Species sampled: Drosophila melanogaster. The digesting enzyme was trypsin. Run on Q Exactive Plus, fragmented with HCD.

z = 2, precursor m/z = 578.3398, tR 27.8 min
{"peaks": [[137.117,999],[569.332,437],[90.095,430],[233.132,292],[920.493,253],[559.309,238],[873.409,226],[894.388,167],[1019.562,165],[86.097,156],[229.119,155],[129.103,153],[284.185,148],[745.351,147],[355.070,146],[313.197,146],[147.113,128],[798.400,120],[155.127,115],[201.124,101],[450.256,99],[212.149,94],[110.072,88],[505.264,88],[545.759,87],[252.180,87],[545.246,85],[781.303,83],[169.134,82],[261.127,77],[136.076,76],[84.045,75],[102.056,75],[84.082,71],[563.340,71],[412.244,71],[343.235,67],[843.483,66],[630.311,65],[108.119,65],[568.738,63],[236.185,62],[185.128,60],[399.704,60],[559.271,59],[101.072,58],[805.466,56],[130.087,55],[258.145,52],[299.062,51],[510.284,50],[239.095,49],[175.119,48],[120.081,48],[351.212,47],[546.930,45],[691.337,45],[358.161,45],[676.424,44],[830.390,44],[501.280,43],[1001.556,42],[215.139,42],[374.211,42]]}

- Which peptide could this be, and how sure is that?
  K(+8)VDELLHTGK(+8), probability 0.99

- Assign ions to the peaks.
  155.127 y1
212.149 y2
313.197 y3
450.256 y4
563.340 y5
676.424 y6
805.466 y7
920.493 y8
1019.562 y9
510.284 y9^2
236.185 b2
351.212 b3
843.483 b7
1001.556 b9
501.280 b9^2
137.117 y1-18
569.332 precursor-18^2
358.161 internal DEL
84.045 imm. E-18
86.097 imm. L/I
102.056 imm. E
110.072 imm. H

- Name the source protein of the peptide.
  Small ribosomal subunit protein mS39 (Ptcd3, A1Z9A8), residues 403 to 412.